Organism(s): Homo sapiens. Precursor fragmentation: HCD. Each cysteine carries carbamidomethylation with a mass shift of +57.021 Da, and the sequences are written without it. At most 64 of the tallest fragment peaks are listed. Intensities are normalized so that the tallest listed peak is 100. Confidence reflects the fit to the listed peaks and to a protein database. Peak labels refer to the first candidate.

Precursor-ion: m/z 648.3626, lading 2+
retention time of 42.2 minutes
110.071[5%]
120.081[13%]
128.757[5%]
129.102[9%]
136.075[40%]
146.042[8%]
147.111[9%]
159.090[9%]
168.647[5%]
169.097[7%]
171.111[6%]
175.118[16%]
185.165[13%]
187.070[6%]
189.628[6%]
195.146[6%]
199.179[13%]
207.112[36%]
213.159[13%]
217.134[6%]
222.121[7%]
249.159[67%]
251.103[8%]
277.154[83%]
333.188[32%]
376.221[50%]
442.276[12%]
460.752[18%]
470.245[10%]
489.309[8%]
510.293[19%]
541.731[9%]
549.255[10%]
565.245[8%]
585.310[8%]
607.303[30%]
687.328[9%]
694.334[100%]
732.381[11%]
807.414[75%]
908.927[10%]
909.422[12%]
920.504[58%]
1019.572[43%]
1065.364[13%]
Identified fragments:
175.118,y1 +R
470.245,y4 +AHS
607.303,y5 +H
694.334,y6 +S
807.414,y7 +L
920.504,y8 +L
460.752,y8++
1019.572,y9 +V
510.293,y9++
277.154,b2 +YL
376.221,b3 +V
489.309,b4 +L
249.159,a2
185.165,int. LV-CO
213.159,int. LV
110.071,imm H
136.075,imm Y
Top hit: YLVLLSHAHSR (very strong)
Calculated mass: 1294.7146 Da | Error: -3.1 ppm | Backbone bonds with an ion: 7 of 10 | Protein match: Zinc finger protein 692 (ZNF692, Q9BU19) | Stretches of unproven order: Y1-L2, A8-S10